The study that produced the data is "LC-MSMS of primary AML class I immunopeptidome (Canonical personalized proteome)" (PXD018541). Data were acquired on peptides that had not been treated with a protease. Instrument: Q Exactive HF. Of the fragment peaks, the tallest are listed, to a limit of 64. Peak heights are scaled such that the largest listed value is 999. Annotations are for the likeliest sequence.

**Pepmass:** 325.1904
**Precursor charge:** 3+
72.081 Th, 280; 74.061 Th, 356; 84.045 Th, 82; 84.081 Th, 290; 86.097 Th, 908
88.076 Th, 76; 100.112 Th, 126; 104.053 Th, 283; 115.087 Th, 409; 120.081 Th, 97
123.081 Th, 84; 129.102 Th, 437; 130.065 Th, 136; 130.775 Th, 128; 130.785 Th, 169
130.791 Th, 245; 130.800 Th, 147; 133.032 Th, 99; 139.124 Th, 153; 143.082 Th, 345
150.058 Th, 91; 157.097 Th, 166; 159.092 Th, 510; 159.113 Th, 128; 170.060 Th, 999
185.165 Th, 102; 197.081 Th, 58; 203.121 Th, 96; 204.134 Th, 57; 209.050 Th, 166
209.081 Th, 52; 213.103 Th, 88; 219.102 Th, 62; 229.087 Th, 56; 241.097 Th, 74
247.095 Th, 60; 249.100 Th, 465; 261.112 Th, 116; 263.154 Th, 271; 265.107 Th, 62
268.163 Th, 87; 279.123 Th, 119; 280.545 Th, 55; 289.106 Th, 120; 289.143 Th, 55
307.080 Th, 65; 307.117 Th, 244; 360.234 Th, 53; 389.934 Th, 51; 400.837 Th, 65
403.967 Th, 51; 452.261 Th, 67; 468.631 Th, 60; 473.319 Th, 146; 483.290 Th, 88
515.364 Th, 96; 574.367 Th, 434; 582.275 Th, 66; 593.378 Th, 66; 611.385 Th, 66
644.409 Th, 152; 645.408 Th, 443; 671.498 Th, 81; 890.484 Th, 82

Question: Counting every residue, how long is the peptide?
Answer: 9 residues in total.

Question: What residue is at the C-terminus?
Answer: That is lysine (K).

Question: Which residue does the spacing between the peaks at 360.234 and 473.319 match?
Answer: The separation is 113.085, consistent with leucine or isoleucine (L/I) at residue mass 113.084.

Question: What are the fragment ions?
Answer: {"74.061": "y1²⁺", "204.134": "y2", "360.234": "y3", "473.319": "y4", "574.367": "y5", "645.408": "y6", "129.102": "y1-H2O", "84.081": "imm(K-NH3)", "86.097": "imm(L/I)", "159.092": "imm(W)"}

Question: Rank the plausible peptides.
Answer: WAAATLRGK (confident)